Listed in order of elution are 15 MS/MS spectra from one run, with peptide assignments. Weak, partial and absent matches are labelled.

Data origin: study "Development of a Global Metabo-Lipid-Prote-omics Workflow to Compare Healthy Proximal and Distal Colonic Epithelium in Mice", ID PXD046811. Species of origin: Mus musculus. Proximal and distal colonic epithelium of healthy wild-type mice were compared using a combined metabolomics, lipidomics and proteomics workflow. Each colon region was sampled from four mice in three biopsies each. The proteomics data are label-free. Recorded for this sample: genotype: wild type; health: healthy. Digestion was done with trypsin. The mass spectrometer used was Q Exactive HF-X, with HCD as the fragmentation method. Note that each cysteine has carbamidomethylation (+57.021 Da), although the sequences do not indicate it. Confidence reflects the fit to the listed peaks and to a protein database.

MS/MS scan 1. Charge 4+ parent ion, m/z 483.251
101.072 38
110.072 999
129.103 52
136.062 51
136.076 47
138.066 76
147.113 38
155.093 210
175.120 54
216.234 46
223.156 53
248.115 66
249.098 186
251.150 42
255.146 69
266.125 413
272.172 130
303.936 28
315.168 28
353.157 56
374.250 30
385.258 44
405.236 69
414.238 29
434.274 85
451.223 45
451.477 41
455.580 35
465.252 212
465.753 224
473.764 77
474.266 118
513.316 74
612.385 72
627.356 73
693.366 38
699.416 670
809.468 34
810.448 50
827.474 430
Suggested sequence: unknown
A peptide near this m/z would explain some peaks: HQSVQLPR, charge 2, m/z 482.77; its peaks: y1 at 175.120, b2 at 266.125, y2 at 272.172, b3 at 353.157, y3 at 385.258, y4 at 513.316, y5 at 612.385, b6 at 693.366, y6 at 699.416, y7 at 827.474

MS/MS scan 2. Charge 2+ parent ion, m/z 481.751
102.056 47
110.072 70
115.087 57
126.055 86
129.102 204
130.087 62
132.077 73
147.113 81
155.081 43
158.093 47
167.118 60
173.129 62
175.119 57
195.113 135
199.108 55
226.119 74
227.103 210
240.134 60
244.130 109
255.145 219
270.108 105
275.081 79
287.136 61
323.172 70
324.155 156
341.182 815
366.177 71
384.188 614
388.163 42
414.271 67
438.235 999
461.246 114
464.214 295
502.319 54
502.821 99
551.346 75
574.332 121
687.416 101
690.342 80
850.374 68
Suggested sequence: TVVENICK - 0.40; alternatively NCLISAQR picked at isotope +1 - 0.30
Ions assigned (top candidate): Imm-E at 102.056, y1-H2O at 129.102, y1-NH3 at 130.087, y1 at 147.113, a2 at 173.129

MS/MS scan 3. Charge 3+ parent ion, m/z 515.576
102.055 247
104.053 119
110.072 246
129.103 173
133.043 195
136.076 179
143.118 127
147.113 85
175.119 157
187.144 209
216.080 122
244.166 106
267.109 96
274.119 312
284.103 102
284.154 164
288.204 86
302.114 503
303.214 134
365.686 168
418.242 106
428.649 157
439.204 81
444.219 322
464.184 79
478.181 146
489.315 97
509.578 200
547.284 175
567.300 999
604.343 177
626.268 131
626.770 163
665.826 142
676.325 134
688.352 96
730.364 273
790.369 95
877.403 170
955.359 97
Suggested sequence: none found
A peptide near this m/z would explain some peaks: CGQEEHDVLLSNEEDRK, charge 4, m/z 515.24; its peaks: y1 at 147.113, y2 at 303.214, y3 at 418.242, y4 at 547.284, y5 at 676.325, y6 at 790.369, y7 at 877.403, b8 at 955.359

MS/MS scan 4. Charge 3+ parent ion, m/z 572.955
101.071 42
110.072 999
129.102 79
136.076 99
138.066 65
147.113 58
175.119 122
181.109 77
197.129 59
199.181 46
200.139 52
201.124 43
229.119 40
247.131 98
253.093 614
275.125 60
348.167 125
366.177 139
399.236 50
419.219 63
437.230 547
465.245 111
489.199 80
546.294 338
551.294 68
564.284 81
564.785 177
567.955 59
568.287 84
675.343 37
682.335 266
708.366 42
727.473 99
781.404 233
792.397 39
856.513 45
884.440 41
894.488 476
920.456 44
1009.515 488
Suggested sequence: no reliable match
A peptide near this m/z would explain some peaks: HDLVMNVYR, charge 2, m/z 573.79; its peaks: y1 at 175.119, b2 at 253.093, b3 at 366.177, b4 at 465.245, y4 at 551.294, y5 at 682.335, y6 at 781.404, y7 at 894.488, y8 at 1009.515

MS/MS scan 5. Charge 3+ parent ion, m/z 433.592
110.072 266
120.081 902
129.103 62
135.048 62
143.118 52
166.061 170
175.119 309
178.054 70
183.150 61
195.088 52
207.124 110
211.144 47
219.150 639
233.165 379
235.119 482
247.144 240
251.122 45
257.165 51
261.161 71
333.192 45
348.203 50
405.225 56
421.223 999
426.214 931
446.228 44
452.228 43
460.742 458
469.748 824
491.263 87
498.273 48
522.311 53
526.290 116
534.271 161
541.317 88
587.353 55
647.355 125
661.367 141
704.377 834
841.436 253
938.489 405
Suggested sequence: unidentified
A peptide near this m/z would explain some peaks: VFIPHGLIMDR, charge 3, m/z 433.24; its peaks: y1 at 175.119, b2 at 247.144, y4 at 534.271, y5 at 647.355, y6 at 704.377, y7 at 841.436, y8 at 938.489

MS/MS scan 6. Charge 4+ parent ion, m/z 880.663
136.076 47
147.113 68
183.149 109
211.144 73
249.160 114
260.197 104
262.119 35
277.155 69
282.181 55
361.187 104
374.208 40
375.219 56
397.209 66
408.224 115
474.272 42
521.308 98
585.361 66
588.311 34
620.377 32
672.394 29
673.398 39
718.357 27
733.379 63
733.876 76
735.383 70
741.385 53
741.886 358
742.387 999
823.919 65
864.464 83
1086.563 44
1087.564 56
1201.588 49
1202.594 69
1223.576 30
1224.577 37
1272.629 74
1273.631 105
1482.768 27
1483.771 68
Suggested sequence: no reliable match

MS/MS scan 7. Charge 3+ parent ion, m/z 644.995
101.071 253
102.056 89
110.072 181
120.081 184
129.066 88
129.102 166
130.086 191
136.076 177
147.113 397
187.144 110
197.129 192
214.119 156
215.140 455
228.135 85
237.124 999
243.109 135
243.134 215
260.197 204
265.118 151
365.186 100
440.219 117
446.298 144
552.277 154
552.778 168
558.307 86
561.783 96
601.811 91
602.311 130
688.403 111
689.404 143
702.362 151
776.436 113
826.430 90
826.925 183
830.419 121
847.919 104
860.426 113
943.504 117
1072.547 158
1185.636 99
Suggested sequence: no peptide assigned
A peptide near this m/z would explain some peaks: TYQNLEIELQSHLSMK, charge 3, m/z 645.33; its peaks: y1 at 147.113, b2 at 265.118, y3 at 365.186, y6 at 702.362, y7 at 830.419, y8 at 943.504, y9 at 1072.547, y10 at 1185.636

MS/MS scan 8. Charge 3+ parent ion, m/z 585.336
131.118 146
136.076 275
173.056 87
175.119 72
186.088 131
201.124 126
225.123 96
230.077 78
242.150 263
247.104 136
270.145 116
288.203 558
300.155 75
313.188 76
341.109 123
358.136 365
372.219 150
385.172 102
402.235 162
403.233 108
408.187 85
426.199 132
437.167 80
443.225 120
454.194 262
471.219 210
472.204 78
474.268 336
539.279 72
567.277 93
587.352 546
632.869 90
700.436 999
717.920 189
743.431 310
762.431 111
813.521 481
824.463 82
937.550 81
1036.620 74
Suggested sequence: VAPAKVTRAQIEDSLR - 0.40
Ions assigned: y1 at 175.119, y2 at 288.203, b12²⁺ at 632.869

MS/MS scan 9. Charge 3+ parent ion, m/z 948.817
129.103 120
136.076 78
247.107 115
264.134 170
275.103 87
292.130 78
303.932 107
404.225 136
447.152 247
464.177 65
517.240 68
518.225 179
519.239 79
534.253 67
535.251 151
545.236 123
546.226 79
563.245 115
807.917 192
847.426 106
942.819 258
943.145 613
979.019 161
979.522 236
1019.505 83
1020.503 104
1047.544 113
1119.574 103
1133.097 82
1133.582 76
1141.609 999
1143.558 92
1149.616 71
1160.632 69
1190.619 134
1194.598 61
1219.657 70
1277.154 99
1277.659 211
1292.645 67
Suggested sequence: no reliable match

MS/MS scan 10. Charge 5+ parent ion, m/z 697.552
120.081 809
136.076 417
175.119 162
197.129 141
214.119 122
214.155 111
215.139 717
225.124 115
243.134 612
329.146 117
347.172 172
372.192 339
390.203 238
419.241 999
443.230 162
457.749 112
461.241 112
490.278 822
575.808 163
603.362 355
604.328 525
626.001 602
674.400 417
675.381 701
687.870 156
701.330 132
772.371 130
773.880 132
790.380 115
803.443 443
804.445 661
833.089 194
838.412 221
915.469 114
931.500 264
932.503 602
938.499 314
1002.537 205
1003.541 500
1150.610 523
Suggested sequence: no reliable match

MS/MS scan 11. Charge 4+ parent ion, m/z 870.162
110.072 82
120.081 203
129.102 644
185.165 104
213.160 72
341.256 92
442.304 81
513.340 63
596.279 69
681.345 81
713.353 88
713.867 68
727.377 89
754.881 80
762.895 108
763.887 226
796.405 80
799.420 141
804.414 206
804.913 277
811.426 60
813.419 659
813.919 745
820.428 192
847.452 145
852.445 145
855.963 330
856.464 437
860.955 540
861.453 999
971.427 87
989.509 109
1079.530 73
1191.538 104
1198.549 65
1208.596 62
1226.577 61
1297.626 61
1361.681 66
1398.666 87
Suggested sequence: not identified

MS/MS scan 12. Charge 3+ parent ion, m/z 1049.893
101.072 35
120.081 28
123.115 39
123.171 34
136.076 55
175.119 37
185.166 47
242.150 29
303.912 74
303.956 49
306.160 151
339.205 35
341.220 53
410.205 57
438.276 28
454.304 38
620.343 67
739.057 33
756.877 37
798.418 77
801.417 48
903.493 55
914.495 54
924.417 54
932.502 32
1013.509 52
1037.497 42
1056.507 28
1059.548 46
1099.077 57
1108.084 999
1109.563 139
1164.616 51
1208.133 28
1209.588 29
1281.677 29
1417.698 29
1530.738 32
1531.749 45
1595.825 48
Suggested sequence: not identified

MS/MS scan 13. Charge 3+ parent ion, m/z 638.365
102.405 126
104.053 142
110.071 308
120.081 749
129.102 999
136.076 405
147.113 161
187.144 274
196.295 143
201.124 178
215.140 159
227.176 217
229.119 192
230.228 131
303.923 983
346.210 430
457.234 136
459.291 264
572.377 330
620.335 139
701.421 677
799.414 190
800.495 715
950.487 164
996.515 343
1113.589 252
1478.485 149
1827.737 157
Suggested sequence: KPPNEFLTSVVELIGAAK - 0.90
Share of listed intensity explained: 65%
Source protein: Connector enhancer of kinase suppressor of ras 3 (Cnksr3, Q8BMA3)
Location: 115-132
Taxon: Mus musculus
Stretches of unproven order: K1-V10, G15-A17
Ions assigned: Imm-F at 120.081, y1-H2O at 129.102, y1 at 147.113, internal-LT-CO at 187.144, y2-NH3 at 201.124, internal-LT at 215.140, internal-LI at 227.176, internal-VE at 229.119, y4 at 346.210, y5 at 459.291, y6 at 572.377, y7 at 701.421, y8 at 800.495, b9-H2O at 996.515, b10 at 1113.589

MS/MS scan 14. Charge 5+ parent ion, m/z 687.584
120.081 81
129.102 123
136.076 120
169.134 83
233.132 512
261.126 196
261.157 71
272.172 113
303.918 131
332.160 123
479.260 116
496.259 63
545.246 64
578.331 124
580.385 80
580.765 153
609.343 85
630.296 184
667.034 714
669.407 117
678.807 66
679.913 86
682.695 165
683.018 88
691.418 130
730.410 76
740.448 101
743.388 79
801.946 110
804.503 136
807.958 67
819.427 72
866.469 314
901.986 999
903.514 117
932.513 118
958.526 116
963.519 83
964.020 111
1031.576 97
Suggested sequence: HLEIFNQVVCALINLVIAQVQVLRDQLCK - 0.55
Ions assigned: Imm-F at 120.081, y1-H2O at 129.102, y5²⁺ at 332.160, y6 at 819.427, y7 at 932.513, b8-H2O at 963.519, y8 at 1031.576
Further peaks fit a co-eluting peptide: M(ox)LAEDELRDAVLLVFANK, charge 3, m/z 688.37; its peaks: b2 at 261.126, y2 at 261.157, y4 at 479.260, y5 at 578.331, y6 at 691.418, y7 at 804.503

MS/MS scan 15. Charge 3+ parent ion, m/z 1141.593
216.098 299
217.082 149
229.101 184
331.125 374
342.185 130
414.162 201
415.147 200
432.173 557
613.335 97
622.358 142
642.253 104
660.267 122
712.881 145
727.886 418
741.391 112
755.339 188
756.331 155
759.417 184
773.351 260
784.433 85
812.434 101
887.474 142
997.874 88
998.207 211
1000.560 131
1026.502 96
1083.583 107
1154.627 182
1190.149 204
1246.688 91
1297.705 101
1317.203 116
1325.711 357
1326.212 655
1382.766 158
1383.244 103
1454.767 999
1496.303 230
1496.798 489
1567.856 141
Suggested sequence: none found